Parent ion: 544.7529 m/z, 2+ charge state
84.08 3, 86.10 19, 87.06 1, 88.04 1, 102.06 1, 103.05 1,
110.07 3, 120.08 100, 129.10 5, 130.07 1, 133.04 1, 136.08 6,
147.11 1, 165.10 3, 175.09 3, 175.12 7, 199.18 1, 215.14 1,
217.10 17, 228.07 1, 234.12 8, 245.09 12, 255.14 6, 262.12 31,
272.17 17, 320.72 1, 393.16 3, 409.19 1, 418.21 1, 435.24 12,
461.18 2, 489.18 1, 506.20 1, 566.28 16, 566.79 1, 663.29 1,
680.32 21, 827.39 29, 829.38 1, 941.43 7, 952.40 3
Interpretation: FNFNMYPR
Confidence: confident, 99%
Mods: none
Precursor error: +0.3 ppm
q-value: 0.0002
Protein match: Metalloendopeptidase (NEMVEDRAFT_v1g104208, A7S4I5)
Organism: Nematostella vectensis
Measured neutral mass: 1087.491 Da
Residues the ladder does not order: none
Peaks accounted for:
84.08 3 <?>, 86.10 19 <?>, 87.06 1 <imm N>, 88.04 1 <?>, 102.06 1 <?>, 103.05 1 <?>,
110.07 3 <?>, 120.08 100 <imm F>, 129.10 5 <?>, 130.07 1 <?>, 133.04 1 <?>, 136.08 6 <imm Y>,
147.11 1 <?>, 165.10 3 <?>, 175.09 3 <?>, 175.12 7 <y1+>, 199.18 1 <?>, 215.14 1 <?>,
217.10 17 <?>, 228.07 1 <?>, 234.12 8 <a2+>, 245.09 12 <b2-NH3+>, 255.14 6 <y2-NH3+>, 262.12 31 <b2+>,
272.17 17 <y2+>, 320.72 1 <?>, 393.16 3 <internal FNM>, 409.19 1 <b3+>, 418.21 1 <y3-NH3+>, 435.24 12 <y3+>,
461.18 2 <?>, 489.18 1 <?>, 506.20 1 <b4-NH3+>, 566.28 16 <y4+>, 566.79 1 <?>, 663.29 1 <y5-NH3+>,
680.32 21 <y5+>, 827.39 29 <y6+>, 829.38 1 <?>, 941.43 7 <y7+>, 952.40 3 <?>

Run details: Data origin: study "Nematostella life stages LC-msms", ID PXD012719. organism=Nematostella vectensis. Proteolytic enzyme: trypsin. The instrument was Q Exactive. The peak lists were processed by MaxQuant, which moves fragments of known charge to their 1+ m/z.